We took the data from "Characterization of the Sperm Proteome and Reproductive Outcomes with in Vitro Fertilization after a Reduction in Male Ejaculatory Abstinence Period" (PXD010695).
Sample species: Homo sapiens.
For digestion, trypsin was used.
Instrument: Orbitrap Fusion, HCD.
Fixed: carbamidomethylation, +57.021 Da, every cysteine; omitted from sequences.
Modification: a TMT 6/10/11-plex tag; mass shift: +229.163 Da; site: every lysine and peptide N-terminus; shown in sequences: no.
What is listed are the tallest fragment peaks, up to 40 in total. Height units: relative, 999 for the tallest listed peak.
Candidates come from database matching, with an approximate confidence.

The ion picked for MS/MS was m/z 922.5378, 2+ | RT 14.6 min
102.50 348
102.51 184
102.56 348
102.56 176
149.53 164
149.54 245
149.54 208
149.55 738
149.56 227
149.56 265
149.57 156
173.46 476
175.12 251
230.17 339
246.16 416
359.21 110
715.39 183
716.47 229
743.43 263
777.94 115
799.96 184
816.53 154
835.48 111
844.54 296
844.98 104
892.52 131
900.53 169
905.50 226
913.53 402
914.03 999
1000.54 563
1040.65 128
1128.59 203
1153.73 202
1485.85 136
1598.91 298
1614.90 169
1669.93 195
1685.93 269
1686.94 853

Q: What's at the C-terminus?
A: Arginine, written R.

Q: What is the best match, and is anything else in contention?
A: EKQPVLSQTEAR, very high

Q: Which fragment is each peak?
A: y1 at 175.12 | y2 at 246.16 | y9 at 1000.54 | y10 at 1128.59 | y11 at 1485.85 | y11 2+ at 743.43 | b1 at 359.21 | b2 at 716.47 | b5 at 1040.65 | b6 at 1153.73 | b10 at 1598.91 | b10 2+ at 799.96 | b11 2+ at 835.48 | a3 at 816.53 | precursor-H2O 2+ at 913.53 | precursor-NH3 2+ at 914.03 | intact tag at 230.17

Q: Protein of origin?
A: Proteasome subunit beta type-4 (PSMB4, P28070), residues 200 to 211.

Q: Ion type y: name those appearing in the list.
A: y1, y2, y9, y10 and y11.

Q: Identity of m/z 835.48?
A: The m/z 835.48 peak is b11 2+, meaning the first 11 residues (EKQPVLSQTEA), charge 2+.